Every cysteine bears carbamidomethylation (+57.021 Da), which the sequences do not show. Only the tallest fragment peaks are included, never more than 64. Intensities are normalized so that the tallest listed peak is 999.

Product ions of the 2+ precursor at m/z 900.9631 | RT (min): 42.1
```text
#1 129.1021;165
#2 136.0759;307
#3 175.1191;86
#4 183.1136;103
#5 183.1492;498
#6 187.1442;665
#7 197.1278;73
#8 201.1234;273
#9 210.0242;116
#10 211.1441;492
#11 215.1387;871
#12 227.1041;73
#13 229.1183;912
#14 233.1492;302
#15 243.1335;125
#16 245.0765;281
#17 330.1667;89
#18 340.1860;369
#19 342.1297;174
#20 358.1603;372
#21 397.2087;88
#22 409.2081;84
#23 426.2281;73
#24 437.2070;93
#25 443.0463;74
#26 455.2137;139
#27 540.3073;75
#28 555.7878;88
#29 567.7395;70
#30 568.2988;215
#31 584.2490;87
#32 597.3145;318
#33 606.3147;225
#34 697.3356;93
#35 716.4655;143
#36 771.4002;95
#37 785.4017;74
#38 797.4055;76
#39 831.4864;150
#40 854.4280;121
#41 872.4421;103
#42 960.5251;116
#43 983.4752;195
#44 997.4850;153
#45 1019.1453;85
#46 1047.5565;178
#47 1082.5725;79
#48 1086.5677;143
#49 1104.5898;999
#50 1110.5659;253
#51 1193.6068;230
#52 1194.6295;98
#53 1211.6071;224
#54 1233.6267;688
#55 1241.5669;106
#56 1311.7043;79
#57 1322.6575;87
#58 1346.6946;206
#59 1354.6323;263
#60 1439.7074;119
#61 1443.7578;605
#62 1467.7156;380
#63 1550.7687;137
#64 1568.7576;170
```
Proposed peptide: IDEPLEGSEDRIITIT
Match probability: 0.99
Modified residues: none | Error: -2.0 ppm | Share of listed intensity explained: 67% | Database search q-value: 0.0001 | Protein: Heterogeneous nuclear ribonucleoprotein K (HNRNPK, P61978) | Residues: 423-438 | Taxon: Homo sapiens | Precursor neutral mass: 1799.912 Da | Specificity: one end was not made by the enzyme
Ions assigned: y2 at 233.1492; y6 at 716.4655; y7 at 831.4864; y8 at 960.5251; y9 at 1047.5565; y10 at 1104.5898; y11 at 1233.6267; y12 at 1346.6946; y13 at 1443.7578; b2 at 229.1183; b3 at 358.1603; b4 at 455.2137; b5 at 568.2988; b6 at 697.3356; b11 at 1241.5669; b12 at 1354.6323; b13 at 1467.7156; b14 at 1568.7576; y2-18 at 215.1387; y10-18 at 1086.5677; b4-18 at 437.2070; b14-18 at 1550.7687; a2 at 201.1234; a3 at 330.1667; internal PL-28 at 183.1492; internal PL at 211.1441; internal LE at 243.1335; internal DE at 245.0765; internal EPL at 340.1860; internal DEP at 342.1297; internal PLEG at 397.2087

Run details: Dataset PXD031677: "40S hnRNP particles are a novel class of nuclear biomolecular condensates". This one is from Homo sapiens. Peptides were generated by digestion with trypsin.